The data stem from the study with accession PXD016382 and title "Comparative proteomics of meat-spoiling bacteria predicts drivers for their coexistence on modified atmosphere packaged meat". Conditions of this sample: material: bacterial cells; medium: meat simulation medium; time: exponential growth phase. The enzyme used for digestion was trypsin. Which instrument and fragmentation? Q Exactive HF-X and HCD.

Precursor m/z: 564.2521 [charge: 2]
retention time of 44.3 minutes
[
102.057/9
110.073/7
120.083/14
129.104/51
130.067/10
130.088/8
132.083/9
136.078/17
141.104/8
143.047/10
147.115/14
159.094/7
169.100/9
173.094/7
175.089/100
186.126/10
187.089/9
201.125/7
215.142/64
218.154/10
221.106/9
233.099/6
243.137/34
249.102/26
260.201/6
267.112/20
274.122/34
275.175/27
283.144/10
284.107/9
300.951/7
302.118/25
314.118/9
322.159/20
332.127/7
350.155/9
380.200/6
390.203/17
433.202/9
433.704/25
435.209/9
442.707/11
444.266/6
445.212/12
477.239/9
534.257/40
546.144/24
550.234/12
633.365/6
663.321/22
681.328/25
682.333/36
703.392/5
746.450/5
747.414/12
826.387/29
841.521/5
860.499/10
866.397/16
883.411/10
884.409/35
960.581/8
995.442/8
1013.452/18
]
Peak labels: 129.104 y1-H2O, 274.122 a2, 826.387 y6, 275.175 y2, 302.118 b2, 663.321 y5, 267.112 y4-NH3++, 136.078 imm(Y), 147.115 y1, 550.234 y4, 284.107 b2-H2O, 435.209 y3, 995.442 y7-NH3, 130.088 y1-NH3, 159.094 imm(W)
Likeliest peptide: DWYLDC(+57.02)QK
Confidence in the match: near certain
Other candidates: nothing close
Elemental formula: C50H70N12O16S; Mass error: +12.7 ppm; Explained intensity: 27%; Bonds covered: 6 of 7; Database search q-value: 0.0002; Protein's organism: Carnobacterium maltaromaticum